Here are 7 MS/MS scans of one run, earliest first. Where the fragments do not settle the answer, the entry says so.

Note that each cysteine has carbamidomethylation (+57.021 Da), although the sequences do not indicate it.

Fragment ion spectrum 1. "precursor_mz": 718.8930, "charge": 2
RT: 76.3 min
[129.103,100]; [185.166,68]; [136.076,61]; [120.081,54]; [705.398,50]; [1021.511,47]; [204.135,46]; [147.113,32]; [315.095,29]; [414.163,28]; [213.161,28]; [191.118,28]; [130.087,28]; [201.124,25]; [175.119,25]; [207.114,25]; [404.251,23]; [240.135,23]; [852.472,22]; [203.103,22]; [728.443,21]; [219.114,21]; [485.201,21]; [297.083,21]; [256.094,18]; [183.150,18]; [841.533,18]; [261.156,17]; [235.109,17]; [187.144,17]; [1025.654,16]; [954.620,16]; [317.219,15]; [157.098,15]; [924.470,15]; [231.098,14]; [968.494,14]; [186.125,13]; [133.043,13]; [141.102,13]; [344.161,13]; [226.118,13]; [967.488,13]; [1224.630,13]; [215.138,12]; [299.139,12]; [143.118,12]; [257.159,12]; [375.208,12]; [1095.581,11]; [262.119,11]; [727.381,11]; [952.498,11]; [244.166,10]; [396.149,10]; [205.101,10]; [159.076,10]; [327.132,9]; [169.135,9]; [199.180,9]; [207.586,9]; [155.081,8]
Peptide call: IVEKDFPGFSIGK
Assignment confidence: 99%
Mass error: +0.2 ppm
Explained intensity: 40%
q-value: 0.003
Precursor neutral mass: 1435.771 Da
What each peak is:
147.11: y1 +K
204.14: y2 +G
317.22: y3 +I
404.25: y4 +S
705.40: y7 +PGF
852.47: y8 +F
967.49: y9 +D
1095.58: y10 +K
1224.63: y11 +E
213.16: b2 +IV
129.10: y1-H2O
130.09: y1-NH3
186.13: y2-H2O
185.17: a2
120.08: immonium F
968.49: y9+i

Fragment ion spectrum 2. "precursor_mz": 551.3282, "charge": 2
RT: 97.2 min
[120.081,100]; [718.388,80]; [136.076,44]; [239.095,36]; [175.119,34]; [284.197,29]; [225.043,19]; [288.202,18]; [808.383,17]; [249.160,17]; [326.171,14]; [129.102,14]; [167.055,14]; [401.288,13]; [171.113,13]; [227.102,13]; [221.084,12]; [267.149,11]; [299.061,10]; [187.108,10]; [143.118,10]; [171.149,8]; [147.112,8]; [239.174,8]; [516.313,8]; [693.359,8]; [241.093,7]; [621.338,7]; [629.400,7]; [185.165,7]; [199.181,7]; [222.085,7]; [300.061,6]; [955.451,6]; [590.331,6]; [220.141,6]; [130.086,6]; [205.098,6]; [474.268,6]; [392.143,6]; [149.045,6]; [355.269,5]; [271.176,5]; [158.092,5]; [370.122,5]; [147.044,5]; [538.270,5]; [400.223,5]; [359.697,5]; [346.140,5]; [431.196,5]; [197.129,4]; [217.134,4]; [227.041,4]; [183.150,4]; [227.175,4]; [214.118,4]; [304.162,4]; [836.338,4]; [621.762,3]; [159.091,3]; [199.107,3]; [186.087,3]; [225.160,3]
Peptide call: LGLVPFGEIR as its M+1 isotope
Assignment confidence: 99%
Explained intensity: 43%
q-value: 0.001
Precursor neutral mass: 1100.642 Da (M+1 peak)
What each peak is:
175.12: y1 +R
288.20: y2 +I
474.27: y4 +GE
621.34: y5 +F
718.39: y6 +P
359.70: y6²⁺
171.11: b2 +LG
284.20: b3 +L
158.09: y1-NH3
271.18: y2-NH3
400.22: y3-NH3
143.12: a2
197.13: int VP
205.10: int FG
120.08: immonium F

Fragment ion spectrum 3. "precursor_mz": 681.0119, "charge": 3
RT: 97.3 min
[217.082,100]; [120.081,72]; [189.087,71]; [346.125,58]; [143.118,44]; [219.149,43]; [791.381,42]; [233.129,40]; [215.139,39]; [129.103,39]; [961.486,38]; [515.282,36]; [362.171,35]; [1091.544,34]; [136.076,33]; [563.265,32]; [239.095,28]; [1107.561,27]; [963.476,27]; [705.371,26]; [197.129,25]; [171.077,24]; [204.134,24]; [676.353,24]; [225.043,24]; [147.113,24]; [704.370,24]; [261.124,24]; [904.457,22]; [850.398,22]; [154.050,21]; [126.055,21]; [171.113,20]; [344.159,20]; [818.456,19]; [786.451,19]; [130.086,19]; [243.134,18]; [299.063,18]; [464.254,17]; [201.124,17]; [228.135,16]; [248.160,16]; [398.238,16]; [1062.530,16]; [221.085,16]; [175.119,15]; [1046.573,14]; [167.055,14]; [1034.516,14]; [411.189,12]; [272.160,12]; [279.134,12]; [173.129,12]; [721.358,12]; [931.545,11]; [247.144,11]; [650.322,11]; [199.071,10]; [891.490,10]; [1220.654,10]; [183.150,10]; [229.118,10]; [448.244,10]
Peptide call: SEELPYTISEFTKPVDGK as its M+1 isotope
Assignment confidence: 90%
Explained intensity: 37%
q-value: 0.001
Precursor neutral mass: 2040.014 Da (M+1 peak)
What each peak is:
147.11: y1 +K
204.13: y2 +G
515.28: y5 +PVD
891.49: y8 +FTK
1107.56: y10 +SE
1220.65: y11 +I
217.08: b2 +SE
346.13: b3 +E
129.10: y1-H2O
130.09: y1-NH3
199.07: b2-H2O
189.09: a2
344.16: int PYT-H2O
362.17: int PYT
120.08: immonium F
136.08: immonium Y

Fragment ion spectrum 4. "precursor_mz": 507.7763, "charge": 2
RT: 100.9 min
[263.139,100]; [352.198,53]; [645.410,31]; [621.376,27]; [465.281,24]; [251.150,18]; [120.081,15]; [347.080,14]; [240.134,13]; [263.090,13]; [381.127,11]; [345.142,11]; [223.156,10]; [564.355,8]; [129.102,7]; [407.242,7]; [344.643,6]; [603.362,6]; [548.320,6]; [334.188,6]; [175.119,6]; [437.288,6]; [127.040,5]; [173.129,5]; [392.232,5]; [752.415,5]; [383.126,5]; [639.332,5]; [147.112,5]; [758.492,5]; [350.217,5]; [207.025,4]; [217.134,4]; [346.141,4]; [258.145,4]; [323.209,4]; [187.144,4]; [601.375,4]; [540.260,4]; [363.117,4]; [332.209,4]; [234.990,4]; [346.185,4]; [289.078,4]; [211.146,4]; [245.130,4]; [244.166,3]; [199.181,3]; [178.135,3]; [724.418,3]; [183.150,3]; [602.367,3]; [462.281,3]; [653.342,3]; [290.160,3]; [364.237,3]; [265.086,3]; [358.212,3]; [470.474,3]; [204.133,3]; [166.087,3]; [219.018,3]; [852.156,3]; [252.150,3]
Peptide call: TIHLVGMPF
Assignment confidence: 99%
Mass error: +1.2 ppm
Explained intensity: 54%
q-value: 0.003
Precursor neutral mass: 1013.538 Da
What each peak is:
166.09: y1 +F
263.14: y2 +P
352.20: b3 +TIH
465.28: b4 +L
564.36: b5 +V
621.38: b6 +G
752.42: b7 +M
245.13: y2-H2O
334.19: b3-H2O
603.36: b6-H2O
187.14: a2
437.29: a4
724.42: a7
223.16: int IH-CO
251.15: int IH
364.24: int IHL
407.24: int HLVG
120.08: immonium F

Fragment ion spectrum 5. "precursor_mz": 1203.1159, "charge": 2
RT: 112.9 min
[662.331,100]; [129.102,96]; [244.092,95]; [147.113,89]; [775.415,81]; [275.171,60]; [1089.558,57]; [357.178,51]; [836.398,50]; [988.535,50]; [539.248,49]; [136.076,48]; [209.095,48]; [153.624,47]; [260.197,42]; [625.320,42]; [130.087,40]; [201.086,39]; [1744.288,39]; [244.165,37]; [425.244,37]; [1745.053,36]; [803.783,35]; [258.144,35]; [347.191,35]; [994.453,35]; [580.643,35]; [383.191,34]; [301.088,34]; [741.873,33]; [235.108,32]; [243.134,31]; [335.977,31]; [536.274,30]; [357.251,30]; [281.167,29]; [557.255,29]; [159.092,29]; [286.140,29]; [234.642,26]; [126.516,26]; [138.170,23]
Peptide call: EALNEIGIAGM[Oxidation]TVTNVLGCGIQK as its M+1 isotope
Assignment confidence: 90%
Explained intensity: 42%
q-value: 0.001
Precursor neutral mass: 2404.217 Da (M+1 peak)
What each peak is:
147.11: y1 +K
275.17: y2 +Q
662.33: y6
775.42: y7 +L
988.54: y9 +NV
1089.56: y10 +T
201.09: b2 +EA
557.26: b5 +LNE
129.10: y1-H2O
130.09: y1-NH3
258.14: y2-NH3
539.25: b5-H2O
357.18: int LNE

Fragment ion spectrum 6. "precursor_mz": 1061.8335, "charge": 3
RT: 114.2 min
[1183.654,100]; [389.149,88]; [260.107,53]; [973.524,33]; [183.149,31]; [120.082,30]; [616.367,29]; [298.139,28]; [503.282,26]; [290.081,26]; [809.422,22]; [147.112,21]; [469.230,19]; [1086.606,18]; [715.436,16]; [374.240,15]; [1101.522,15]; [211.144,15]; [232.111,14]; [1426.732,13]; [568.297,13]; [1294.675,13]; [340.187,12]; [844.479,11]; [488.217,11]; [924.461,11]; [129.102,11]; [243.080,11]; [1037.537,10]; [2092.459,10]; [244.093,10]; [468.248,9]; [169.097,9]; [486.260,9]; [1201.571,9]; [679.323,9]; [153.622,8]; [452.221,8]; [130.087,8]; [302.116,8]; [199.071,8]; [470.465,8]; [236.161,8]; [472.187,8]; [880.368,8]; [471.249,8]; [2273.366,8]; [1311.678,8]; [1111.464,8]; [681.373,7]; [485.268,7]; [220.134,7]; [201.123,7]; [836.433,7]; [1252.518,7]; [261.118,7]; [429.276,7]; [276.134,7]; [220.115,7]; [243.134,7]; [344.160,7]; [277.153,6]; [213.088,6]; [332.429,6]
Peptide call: VCEVTGEDKFSDNFQDQPIEEVIENIK as its M+1 isotope
Assignment confidence: 95%
Explained intensity: 69%
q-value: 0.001
Precursor neutral mass: 3182.479 Da (M+1 peak)
What each peak is:
147.11: y1 +K
374.24: y3 +NI
503.28: y4 +E
616.37: y5 +I
715.44: y6 +V
844.48: y7 +E
973.52: y8 +E
1086.61: y9 +I
1183.65: y10 +P
1426.73: y12 +DQ
260.11: b2 +VC
389.15: b3 +E
488.22: b4 +V
129.10: y1-H2O
130.09: y1-NH3
485.27: y4-H2O
486.26: y4-NH3
232.11: a2
183.15: int PI-CO
201.12: int VT
211.14: int PI
243.13: int IE
244.09: int QD
276.13: int FQ
290.08: int CE
340.19: int PIE
468.25: int QPIE
469.23: int PIEE
471.25: int IEEV
568.30: int PIEEV
120.08: immonium F

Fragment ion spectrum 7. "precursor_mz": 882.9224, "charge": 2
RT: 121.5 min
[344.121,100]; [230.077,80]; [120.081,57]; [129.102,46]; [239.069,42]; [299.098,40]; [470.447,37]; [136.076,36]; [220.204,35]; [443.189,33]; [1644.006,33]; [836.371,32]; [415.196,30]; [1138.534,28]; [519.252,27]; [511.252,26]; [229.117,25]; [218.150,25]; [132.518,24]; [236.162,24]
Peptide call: N[Deamidated]NNVLADLYEVEWGK
Assignment confidence: 55%
Other contenders: NN[Deamidated]NVLADLYEVEWGK 30%; something else 15%
Precursor neutral mass: 1763.830 Da
What each peak is (best match):
519.25: y4
1138.53: y9
230.08: b2 +N[Deamidated]N
344.12: b3 +N
443.19: b4 +V
129.10: y1-H2O
415.20: a4
136.08: immonium Y

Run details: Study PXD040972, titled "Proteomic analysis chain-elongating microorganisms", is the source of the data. Experimental condition: organism: Clostridium kluyveri-dominated enrichment culture; material: cell pellet; medium: mineral medium. Cleaved with trypsin. The instrument was Q Exactive, and the fragmentation method was HCD.